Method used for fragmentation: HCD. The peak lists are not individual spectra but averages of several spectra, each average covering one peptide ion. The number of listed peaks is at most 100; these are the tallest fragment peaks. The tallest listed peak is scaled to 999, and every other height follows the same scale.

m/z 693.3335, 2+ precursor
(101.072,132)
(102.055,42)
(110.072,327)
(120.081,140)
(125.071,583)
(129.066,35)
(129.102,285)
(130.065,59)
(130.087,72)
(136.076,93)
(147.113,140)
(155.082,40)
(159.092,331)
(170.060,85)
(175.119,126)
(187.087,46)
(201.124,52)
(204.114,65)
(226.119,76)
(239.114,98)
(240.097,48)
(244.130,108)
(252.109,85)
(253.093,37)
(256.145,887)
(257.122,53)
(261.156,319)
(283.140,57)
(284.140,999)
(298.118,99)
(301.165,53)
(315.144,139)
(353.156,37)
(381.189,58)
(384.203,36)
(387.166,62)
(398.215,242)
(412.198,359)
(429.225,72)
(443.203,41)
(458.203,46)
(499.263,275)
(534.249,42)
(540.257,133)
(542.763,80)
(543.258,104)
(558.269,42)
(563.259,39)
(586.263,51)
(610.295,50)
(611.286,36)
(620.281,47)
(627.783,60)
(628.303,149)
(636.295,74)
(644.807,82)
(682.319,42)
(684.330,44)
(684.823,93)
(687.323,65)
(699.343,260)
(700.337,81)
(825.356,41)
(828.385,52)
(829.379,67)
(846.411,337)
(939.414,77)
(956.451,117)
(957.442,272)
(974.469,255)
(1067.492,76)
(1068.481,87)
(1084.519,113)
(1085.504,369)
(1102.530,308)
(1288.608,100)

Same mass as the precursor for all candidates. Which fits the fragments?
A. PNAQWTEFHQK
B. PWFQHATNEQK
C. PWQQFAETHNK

PWQQFAETHNK, candidate C.

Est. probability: 99%
Assignments:
* 147.113 = y1
* 261.156 = y2
* 398.215 = y3
* 499.263 = y4
* 628.303 = y5
* 699.343 = y6
* 846.411 = y7
* 974.469 = y8
* 1102.530 = y9
* 1288.608 = y10
* 644.807 = y10 2+
* 284.140 = b2
* 412.198 = b3
* 540.257 = b4
* 687.323 = b5
* 563.259 = b9 2+
* 620.281 = b10 2+
* 129.102 = y1-H2O
* 130.087 = y1-NH3
* 244.130 = y2-NH3
* 381.189 = y3-NH3
* 610.295 = y5-H2O
* 682.319 = y6-NH3
* 829.379 = y7-NH3
* 956.451 = y8-H2O
* 957.442 = y8-NH3
* 1084.519 = y9-H2O
* 1085.504 = y9-NH3
* 542.763 = y9-H2O 2+
* 543.258 = y9-NH3 2+
* 636.295 = y10-NH3 2+
* 256.145 = a2
* 384.203 = a3
* 684.330 = prec-H2O 2+
* 684.823 = prec-NH3 2+
* 239.114 = TH internal
* 252.109 = HN internal
* 257.122 = QQ internal
* 315.144 = WQ internal
* 353.156 = THN internal
* 443.203 = WQQ internal
* 101.072 = imm(Q)
* 102.055 = imm(E)
* 110.072 = imm(H)
* 120.081 = imm(F)
* 159.092 = imm(W)
* 700.337 = y6 13C